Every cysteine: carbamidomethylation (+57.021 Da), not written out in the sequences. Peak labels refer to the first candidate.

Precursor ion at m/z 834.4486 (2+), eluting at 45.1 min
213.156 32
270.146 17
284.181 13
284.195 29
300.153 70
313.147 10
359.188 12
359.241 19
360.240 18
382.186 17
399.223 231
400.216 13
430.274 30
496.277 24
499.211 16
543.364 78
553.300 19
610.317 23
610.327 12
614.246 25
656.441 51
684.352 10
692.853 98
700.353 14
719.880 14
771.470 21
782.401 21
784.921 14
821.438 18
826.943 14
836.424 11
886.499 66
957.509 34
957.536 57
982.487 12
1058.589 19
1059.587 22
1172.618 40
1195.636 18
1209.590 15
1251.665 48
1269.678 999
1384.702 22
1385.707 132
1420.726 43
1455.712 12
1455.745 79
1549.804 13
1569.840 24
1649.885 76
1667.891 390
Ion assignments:
y3 +ALR	359.24
y4 +A	430.27
y5 +L	543.36
y6 +I	656.44
y7 +D	771.47
y8 +D	886.50
y9 +A	957.54
y10 +T	1058.59
y12 +GG	1172.62
y13 +P	1269.68
y14 +D	1384.70
y14²⁺	692.85
y15 +A	1455.75
y16²⁺ +L	784.92
b2 +VL	213.16
b3 +A	284.20
b4 +D	399.22
b5 +P	496.28
b6 +G	553.30
b7 +G	610.32
b9 +TA	782.40
y13-H2O	1251.67
y14-NH3²⁺	684.35
parent	1667.89
internal-LAD	300.15
internal-PGGT	313.15
internal-PGGTAD	499.21
y10 isotope	1059.59
Match: VLADPGGTADDILAALR
How sure: 99%
Mods: none | Calculated mass: 1666.8890 Da | Precursor mass error: -3.8 ppm | Matched intensity: 81% | Bond coverage: 14 of 16 | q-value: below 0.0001 | Observed mass: 1666.883 Da

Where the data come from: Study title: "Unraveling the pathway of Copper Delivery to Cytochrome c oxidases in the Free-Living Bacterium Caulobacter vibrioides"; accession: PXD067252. The sample under study is from Caulobacter vibrioides NA1000. Sample conditions: strain: NA1000; material: whole cells. The peptides come from proteins digested with trypsin. For these measurements the instrument was timsTOF Pro.